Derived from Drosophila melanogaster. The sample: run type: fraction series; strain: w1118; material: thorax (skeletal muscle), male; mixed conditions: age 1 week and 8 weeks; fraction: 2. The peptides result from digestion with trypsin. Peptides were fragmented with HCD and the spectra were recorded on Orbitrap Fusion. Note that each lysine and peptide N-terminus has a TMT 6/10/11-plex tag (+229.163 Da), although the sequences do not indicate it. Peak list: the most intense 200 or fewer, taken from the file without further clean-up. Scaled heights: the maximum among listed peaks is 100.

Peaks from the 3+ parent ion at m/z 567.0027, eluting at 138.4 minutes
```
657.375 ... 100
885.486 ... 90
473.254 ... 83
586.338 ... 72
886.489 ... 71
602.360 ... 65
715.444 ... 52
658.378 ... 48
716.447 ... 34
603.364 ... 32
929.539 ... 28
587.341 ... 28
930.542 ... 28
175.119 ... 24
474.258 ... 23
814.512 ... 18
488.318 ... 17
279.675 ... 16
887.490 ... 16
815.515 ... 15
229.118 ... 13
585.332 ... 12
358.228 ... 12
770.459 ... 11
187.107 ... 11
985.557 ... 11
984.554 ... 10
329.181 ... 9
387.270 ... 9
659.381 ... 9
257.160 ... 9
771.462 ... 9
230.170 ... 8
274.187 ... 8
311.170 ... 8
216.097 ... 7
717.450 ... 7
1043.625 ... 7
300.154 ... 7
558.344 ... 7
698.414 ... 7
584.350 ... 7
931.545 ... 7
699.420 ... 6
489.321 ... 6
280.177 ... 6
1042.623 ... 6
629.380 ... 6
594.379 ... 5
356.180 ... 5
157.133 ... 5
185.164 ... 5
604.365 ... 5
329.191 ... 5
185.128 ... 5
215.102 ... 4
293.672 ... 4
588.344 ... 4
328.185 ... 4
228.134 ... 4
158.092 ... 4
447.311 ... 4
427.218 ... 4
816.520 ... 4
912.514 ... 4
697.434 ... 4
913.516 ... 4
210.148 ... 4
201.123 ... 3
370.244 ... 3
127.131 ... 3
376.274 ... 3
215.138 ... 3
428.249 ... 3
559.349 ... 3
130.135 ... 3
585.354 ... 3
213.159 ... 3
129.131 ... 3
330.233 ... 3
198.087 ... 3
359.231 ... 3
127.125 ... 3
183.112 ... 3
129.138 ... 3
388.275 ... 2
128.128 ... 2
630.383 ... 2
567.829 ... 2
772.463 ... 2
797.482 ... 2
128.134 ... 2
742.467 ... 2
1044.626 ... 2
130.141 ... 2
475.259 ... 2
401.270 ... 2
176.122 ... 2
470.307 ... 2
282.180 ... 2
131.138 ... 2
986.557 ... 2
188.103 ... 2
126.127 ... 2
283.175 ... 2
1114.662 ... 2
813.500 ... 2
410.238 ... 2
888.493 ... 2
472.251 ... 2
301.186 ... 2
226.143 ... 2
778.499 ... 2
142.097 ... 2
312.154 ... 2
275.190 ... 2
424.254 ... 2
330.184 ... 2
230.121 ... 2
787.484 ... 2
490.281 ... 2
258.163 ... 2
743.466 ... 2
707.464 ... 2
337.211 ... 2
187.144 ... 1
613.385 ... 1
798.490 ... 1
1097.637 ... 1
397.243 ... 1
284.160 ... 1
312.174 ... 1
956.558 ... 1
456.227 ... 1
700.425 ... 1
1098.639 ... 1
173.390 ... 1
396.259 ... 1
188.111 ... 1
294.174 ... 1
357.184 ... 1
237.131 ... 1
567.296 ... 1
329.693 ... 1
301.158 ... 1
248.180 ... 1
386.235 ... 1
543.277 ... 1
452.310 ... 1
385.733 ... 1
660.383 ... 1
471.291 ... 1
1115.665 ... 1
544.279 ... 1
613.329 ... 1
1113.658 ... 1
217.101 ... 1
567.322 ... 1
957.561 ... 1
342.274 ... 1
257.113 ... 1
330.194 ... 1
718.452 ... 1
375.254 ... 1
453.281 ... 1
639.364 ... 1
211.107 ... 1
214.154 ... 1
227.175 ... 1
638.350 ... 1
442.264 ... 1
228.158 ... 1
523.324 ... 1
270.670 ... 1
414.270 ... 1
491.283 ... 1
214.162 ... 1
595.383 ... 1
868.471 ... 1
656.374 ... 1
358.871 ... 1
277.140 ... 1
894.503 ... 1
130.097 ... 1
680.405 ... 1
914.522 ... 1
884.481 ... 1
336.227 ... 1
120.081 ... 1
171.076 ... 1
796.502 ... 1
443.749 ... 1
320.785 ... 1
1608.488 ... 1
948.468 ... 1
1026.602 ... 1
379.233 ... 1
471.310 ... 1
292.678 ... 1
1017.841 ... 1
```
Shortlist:
1) QDIALDVLNTIVR - confident
PTMs: only the fixed ones
Calculated monoisotopic mass: 1697.9879 Da
Source protein: Importin-9 (Ipo9, Q9VGP4)
Neutral mass: 1697.986 Da
Residues whose order the peaks leave open: none
Fragment assignments: 657.375 -> b4, 885.486 -> b6, 473.254 -> b2, 586.338 -> b3, 886.489 -> b6 13C, 602.360 -> y5, 715.444 -> y6, 658.378 -> b4 13C, 716.447 -> y6 13C, 603.364 -> y5 13C, 929.539 -> y8, 587.341 -> b3 13C, 930.542 -> y8 13C, 175.119 -> y1, 474.258 -> b2 13C, 814.512 -> y7, 488.318 -> y4, 887.490 -> b6 13C2, 815.515 -> y7 13C, 229.118 -> internal DI, 585.332 -> y5-NH3, 358.228 -> b1, 770.459 -> b5, 187.107 -> internal DV-CO, 985.557 -> b7 13C, 984.554 -> b7, 329.181 -> internal LNT, 387.270 -> y3, 659.381 -> b4 13C2, 257.160 -> y2-NH3, 771.462 -> b5 13C, 230.170 -> whole tag, 274.187 -> y2, 311.170 -> internal LNT-H2O, 216.097 -> internal NT, 717.450 -> y6 13C2, 1043.625 -> y9 13C, 300.154 -> internal DIA, 558.344 -> a3, 698.414 -> y6-NH3, 584.350 -> y5-H2O, 931.545 -> y8 13C2, 699.420 -> y6-NH3 13C, 489.321 -> y4 13C, 1042.623 -> y9, 629.380 -> a4, 157.133 -> internal IA-CO, 185.164 -> internal VL-CO, 604.365 -> y5 13C2, 185.128 -> internal IA, 215.102 -> internal DV, 588.344 -> b3 13C2, 328.185 -> internal LDV, 228.134 -> internal LN, 158.092 -> y1-NH3, 816.520 -> y7 13C2, 912.514 -> y8-NH3, 697.434 -> y6-H2O, 913.516 -> y8-NH3 13C, 201.123 -> internal DI-CO, 370.244 -> y3-NH3, 127.131 -> reporter, 215.138 -> internal TI, 428.249 -> internal VLNT, 559.349 -> a3 13C, 130.135 -> reporter, 585.354 -> y5-H2O 13C, 213.159 -> internal VL, 129.131 -> reporter, 330.233 -> a1, 198.087 -> internal NT-H2O, 359.231 -> b1 13C, 127.125 -> reporter, 129.138 -> reporter, 388.275 -> y3 13C, 128.128 -> reporter, 630.383 -> a4 13C, 772.463 -> b5 13C2, 797.482 -> y7-NH3, 128.134 -> reporter, 742.467 -> a5, 1044.626 -> y9 13C2, 130.141 -> reporter, 475.259 -> b2 13C2, 176.122 -> y1 13C, 470.307 -> y4-H2O, 131.138 -> reporter, 986.557 -> b7 13C2, 188.103 -> internal NT-CO, 126.127 -> reporter, 888.493 -> b6 13C3, 275.190 -> y2 13C, 330.184 -> internal LNT 13C, 230.121 -> internal DI 13C, 258.163 -> y2-NH3 13C, 743.466 -> a5 13C, 187.144 -> internal TI-CO, 798.490 -> y7-NH3 13C, 1097.637 -> b8, 312.174 -> internal LNT-H2O 13C, 956.558 -> a7, 456.227 -> b2-NH3, 700.425 -> y6-NH3 13C2, 1098.639 -> b8 13C, 188.111 -> internal DV-CO 13C, 301.158 -> internal DIA 13C, 660.383 -> b4 13C3, 471.291 -> y4-NH3, 1113.658 -> y10, 217.101 -> internal NT 13C, 957.561 -> a7 13C, 718.452 -> y6 13C3, 639.364 -> b4-H2O, 442.264 -> internal LNTI, 214.162 -> internal VL 13C, 914.522 -> y8-NH3 13C2, 796.502 -> y7-H2O, 471.310 -> y4-H2O 13C, 292.678 -> y5-H2O++